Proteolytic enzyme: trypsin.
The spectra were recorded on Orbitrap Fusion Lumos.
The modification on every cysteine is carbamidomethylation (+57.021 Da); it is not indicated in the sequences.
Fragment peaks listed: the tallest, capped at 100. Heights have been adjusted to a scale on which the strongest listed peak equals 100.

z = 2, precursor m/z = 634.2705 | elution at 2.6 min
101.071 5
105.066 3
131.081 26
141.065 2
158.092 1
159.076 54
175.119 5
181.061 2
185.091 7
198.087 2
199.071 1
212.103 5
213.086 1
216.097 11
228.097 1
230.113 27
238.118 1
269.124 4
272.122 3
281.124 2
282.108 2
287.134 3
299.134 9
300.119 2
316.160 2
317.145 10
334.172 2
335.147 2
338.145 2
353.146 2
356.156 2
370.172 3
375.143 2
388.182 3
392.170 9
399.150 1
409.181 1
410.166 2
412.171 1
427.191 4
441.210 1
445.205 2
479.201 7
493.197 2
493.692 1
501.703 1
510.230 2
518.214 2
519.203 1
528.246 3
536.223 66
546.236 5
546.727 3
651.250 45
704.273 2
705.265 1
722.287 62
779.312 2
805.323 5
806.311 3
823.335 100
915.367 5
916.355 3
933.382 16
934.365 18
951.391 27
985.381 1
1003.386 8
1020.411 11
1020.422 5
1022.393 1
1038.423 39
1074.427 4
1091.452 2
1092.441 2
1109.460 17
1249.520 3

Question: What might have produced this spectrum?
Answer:
1. SAASQTADGSGCR [confident]

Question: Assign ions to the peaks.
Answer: 175.119 (y1), 335.147 (y2), 392.170 (y3), 479.201 (y4), 536.223 (y5), 651.250 (y6), 722.287 (y7), 823.335 (y8), 412.171 (y8^2), 951.391 (y9), 1038.423 (y10), 1109.460 (y11), 159.076 (b2), 230.113 (b3), 317.145 (b4), 445.205 (b5), 933.382 (b11), 158.092 (y1-NH3), 375.143 (y3-NH3), 518.214 (y5-H2O), 704.273 (y7-H2O), 705.265 (y7-NH3), 805.323 (y8-H2O), 806.311 (y8-NH3), 934.365 (y9-NH3), 1020.411 (y10-H2O), 1091.452 (y11-H2O), 1092.441 (y11-NH3), 141.065 (b2-H2O), 212.103 (b3-H2O), 299.134 (b4-H2O), 427.191 (b5-H2O), 916.355 (b11-NH3), 131.081 (a2), 198.087 (int(SQ-H2O)), 216.097 (int(SQ)), 269.124 (int(ASQ-H2O)), 287.134 (int(ASQ)), 388.182 (int(ASQT)), 101.071 (immonium Q)

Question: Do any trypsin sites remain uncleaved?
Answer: Missed cleavages: none.

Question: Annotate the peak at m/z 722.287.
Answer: For m/z 722.287, the assignment is y7: the last 7 residues (ADGSGCR), charge 1+.

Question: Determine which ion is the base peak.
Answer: Assignment for m/z 823.335: y8, i.e. the last 8 residues (TADGSGCR), charge 1+.

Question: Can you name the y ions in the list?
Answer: y1, y2, y3, y4, y5, y6, y7, y8, y9, y10 and y11.